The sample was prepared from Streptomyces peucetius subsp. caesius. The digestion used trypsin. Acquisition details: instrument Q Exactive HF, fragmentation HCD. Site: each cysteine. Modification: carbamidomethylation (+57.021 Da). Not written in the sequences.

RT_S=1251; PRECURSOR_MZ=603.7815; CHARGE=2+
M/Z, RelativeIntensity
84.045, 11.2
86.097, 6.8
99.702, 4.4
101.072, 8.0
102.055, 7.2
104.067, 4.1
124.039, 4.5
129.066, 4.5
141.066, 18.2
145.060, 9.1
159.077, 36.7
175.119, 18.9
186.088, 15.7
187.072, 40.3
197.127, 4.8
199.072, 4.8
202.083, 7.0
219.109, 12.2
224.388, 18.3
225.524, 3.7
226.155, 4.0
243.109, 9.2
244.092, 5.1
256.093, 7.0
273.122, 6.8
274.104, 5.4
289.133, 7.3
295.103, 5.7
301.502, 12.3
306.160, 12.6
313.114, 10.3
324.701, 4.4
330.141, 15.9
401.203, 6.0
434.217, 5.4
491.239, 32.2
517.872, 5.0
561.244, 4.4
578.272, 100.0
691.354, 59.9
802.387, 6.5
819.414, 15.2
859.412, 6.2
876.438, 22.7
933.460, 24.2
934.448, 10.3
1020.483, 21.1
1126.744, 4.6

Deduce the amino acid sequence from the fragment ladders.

Precursor m/z 603.7815, charge 2+, neutral mass 1205.548 Da.

y-ion ladder, read starting at the C-terminus, from H2O plus a proton (19.018):
y1 175.119: +156.101 = R
y2 306.160: +131.041 = M
y3 434.217: +128.057 = Q
y4 491.239: +57.022 = G
y5 578.272: +87.033 = S
y6 691.354: +113.082 = L/I
y7 819.414: +128.060 = Q
y8 876.438: +57.024 = G
y9 933.460: +57.022 = G
y10 1020.483: +87.023 = S
Taking the last y ion from MH+ leaves 186.07 = a gap consistent with W, or A + D, or E + G

b ladder, read from the N-terminal end, beginning with a proton (1.007):
b(n) 187.072: +186.065 = a gap consistent with W, or A + D, or E + G
b(n) 274.104: +87.032 = S

Sequence with mass gaps: (186.065 Da)SGGQLSGQMR. Read L as L or I.

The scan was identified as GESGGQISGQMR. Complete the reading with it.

Gap 186.065 -> GE (186.064)
The whole peptide comes to 1205.546 Da, against 1205.548 measured.

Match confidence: very high
What each peak is:
- 578.272: y5
- 691.354: y6
- 187.072: b2
- 159.077: a2
- 491.239: y4
- 933.460: y9
- 876.438: y8
- 1020.483: y10
- 175.119: y1
- 330.141: internal SGGQ
- 186.088: internal GQ
- 819.414: y7
- 306.160: y2
- 84.045: imm E-18
- 313.114: b4-18
- 243.109: internal GGQ
- 145.060: internal SG
- 101.072: imm Q
- 289.133: y2-17
- 102.055: imm E
- 202.083: internal SGG
- 256.093: b3-18
- 86.097: imm L/I
- 273.122: internal SGQ
- 802.387: y7-17
- 859.412: y8-17
- 401.203: y7-18(2+)
- 274.104: b3
- 434.217: y3
- 561.244: y5-17